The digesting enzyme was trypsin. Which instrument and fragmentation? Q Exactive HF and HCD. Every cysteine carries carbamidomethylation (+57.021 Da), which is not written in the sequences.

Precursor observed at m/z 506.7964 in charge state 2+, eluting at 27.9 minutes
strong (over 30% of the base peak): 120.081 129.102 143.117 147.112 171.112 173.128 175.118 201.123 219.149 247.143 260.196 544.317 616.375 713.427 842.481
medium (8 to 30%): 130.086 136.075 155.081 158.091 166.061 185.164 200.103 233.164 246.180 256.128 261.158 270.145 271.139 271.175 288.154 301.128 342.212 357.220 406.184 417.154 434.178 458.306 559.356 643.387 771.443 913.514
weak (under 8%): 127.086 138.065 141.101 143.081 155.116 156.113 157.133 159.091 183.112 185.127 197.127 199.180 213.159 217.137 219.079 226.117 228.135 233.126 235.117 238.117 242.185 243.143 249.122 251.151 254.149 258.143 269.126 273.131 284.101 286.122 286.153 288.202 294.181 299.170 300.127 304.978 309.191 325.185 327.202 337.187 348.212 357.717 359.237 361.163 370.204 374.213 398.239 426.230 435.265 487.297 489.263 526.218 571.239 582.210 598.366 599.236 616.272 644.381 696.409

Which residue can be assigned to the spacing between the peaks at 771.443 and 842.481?
The observed gap, 71.038, agrees with the residue mass of alanine (A), 71.037.

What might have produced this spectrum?
VAAGAVGLAQR
Confidence: confident

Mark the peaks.
175.118: y1; 374.213: y3; 487.297: y4; 544.317: y5; 643.387: y6; 357.717: y7(2+); 771.443: y8; 842.481: y9; 913.514: y10; 171.112: b2; 299.170: b4; 370.204: b5; 158.091: y1-NH3; 286.153: y2-NH3; 143.117: a2; 271.175: a4; 342.212: a5; 200.103: internal-AAG; 228.135: internal-GAV; 271.139: internal-AAGA

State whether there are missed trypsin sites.
Count: 0.

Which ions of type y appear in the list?
y1, y3, y4, y5, y6, y7, y8, y9 and y10.

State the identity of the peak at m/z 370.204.
The peak at m/z 370.204 is b5: the first 5 residues (VAAGA), charge 1+.